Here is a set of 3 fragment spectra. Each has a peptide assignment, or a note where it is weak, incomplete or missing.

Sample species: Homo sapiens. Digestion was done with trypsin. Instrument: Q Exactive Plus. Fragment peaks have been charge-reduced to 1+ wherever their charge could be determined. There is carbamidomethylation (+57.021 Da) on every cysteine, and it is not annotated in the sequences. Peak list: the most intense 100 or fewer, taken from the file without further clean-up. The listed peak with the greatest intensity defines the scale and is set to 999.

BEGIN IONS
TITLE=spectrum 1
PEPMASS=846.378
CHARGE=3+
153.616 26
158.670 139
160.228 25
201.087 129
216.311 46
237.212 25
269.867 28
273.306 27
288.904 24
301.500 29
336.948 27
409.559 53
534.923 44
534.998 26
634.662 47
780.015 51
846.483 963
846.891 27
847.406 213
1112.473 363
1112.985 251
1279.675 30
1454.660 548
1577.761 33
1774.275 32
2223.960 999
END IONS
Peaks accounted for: 2223.960 y19, 1112.473 y19^2, 201.087 b2 +AE
Interpretation: AEIPCEDEQEQEHNGPLDNKGK
Reliability: low

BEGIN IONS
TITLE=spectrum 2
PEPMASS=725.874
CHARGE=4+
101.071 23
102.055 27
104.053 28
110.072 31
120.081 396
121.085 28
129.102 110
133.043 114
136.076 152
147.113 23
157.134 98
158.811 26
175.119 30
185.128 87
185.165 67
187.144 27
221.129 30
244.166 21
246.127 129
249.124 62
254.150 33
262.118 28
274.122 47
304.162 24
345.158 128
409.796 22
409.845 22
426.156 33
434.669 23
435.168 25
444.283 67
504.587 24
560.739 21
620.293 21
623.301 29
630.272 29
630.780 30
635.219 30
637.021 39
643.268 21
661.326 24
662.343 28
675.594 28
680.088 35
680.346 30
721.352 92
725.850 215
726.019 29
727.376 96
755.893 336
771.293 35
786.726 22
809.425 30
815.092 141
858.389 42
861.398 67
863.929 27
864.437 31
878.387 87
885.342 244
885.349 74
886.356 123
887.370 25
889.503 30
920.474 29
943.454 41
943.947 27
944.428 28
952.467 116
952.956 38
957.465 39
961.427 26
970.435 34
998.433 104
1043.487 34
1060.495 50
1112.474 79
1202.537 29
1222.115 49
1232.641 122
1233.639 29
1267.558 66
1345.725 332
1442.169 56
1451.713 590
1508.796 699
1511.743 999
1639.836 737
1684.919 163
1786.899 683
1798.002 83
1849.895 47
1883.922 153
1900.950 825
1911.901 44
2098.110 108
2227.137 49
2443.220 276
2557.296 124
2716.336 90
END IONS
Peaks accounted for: 147.113 y1 +K, 444.283 y4 +PLS, 1684.919 y15, 1798.002 y16 +I, 2098.110 y19 +GNE, 2227.137 y20 +E, 2443.220 y22 +SE, 1222.115 y22^2, 815.092 y22^3, 2716.336 y24 +CL, 185.128 b2 +LA, 345.158 b3 +C, 129.102 y1-H2O, 157.134 a2, 102.055 immonium E, 110.072 immonium H, 120.081 immonium F, 133.043 immonium C(cam), 121.085 immonium F M+1
Interpretation: LACLSEEGNEIESGKIIFSEHLPLSK
Reliability: fairly high
PTMs: only the fixed ones
Formula: C127H206N32O43S
Order taken from the database: L1-A2, S5-E6, G8-E10, E12-L22, P23-S25

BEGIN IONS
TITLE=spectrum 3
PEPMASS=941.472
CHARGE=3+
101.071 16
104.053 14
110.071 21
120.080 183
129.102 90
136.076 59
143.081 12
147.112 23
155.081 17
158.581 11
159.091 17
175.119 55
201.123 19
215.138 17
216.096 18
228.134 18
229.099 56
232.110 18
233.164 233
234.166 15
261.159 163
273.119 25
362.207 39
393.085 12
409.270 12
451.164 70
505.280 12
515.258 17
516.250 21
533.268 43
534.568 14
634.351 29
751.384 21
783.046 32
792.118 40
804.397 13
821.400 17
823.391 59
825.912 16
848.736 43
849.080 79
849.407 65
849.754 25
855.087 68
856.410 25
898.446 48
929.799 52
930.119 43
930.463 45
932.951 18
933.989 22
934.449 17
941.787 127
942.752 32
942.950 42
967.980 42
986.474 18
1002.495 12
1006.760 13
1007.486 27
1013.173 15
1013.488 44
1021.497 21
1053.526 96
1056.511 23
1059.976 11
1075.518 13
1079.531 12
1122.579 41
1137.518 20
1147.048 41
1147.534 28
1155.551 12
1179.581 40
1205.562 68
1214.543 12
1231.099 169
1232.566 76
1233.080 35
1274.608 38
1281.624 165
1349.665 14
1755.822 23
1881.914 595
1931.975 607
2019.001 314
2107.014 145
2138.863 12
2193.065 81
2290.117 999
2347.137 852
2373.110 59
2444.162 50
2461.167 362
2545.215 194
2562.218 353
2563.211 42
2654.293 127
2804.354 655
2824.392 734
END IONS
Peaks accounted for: 175.119 y1 +R, 1122.579 y9, 1931.975 y16, 2019.001 y17 +S, 1053.526 y18^2 +S, 2193.065 y19 +S, 2290.117 y20 +P, 2347.137 y21 +G, 2461.167 y22 +N, 1231.099 y22^2, 2562.218 y23 +T, 1281.624 y23^2, 261.159 b2 +FL, 362.207 b3 +T, 533.268 b5 +NG, 804.397 b8 +PSS, 2444.162 y22-NH3, 2545.215 y23-NH3, 515.258 b5-H2O, 516.250 b5-NH3, 1155.551 b12-H2O, 233.164 a2, 155.081 int GP, 201.123 int SL, 215.138 int LT, 216.096 int TN, 273.119 int TNG, 101.071 immonium Q, 120.080 immonium F, 234.166 a2 M+1, 2563.211 y23 M+1
Interpretation: FLTNGPSSSPGQERELFQETLESLR
Reliability: fairly high
PTMs: none
Formula: C122H192N34O43
Order taken from the database: F1-L2, P10-L16, F17-L24